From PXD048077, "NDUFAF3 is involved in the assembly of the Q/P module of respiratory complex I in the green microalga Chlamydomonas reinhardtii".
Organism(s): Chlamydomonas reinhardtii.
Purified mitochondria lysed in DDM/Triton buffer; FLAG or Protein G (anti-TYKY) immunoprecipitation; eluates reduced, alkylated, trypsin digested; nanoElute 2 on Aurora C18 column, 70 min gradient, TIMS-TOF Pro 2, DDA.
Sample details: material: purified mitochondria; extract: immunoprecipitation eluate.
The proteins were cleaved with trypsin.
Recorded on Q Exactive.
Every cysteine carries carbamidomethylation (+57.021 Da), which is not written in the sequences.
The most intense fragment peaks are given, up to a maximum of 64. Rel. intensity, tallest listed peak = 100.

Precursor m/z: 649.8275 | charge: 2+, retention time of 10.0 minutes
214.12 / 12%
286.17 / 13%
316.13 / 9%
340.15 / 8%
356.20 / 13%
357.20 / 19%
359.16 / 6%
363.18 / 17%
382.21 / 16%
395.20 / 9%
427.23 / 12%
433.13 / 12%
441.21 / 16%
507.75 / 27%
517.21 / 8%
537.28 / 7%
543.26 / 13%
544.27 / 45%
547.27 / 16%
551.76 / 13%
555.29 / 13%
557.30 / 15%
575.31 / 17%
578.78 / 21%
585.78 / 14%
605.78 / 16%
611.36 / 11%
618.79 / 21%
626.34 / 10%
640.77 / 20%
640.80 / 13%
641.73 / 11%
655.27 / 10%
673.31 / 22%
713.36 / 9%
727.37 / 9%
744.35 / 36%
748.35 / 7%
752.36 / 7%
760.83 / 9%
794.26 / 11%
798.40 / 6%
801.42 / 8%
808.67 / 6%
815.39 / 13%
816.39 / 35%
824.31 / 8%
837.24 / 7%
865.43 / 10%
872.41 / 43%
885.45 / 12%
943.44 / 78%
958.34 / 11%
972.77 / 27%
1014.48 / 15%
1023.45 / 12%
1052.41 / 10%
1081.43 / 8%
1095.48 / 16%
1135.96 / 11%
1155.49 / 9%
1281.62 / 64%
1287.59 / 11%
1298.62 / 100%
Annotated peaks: y6 at 544.27 | y7 at 673.31 | y8 at 744.35 | y9 at 815.39 | y10 at 872.41 | y11 at 943.44 | y12 at 1014.48 | y12++ at 507.75 | y13++ at 543.26 | y14++ at 578.78 | b5 at 356.20 | b6 at 427.23 | b8 at 555.29 | y15-NH3++ at 605.78 | b8-H2O at 537.28 | precursor-H2O++ at 640.80
Top hit: AAAAAAGAAEGPGDAK
Certainty: 90%
Other candidates: none found
Formula: C53H87N17O21
Precursor error: +10.9 ppm
Intensity explained: 35%
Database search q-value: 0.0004
Protein match: Mitochondrial ribosomal protein S17 (CHLRE_07g337800v5, A0A2K3DKB4)
Taxon: Chlamydomonas reinhardtii
Residues whose order the peaks leave open: G11-K16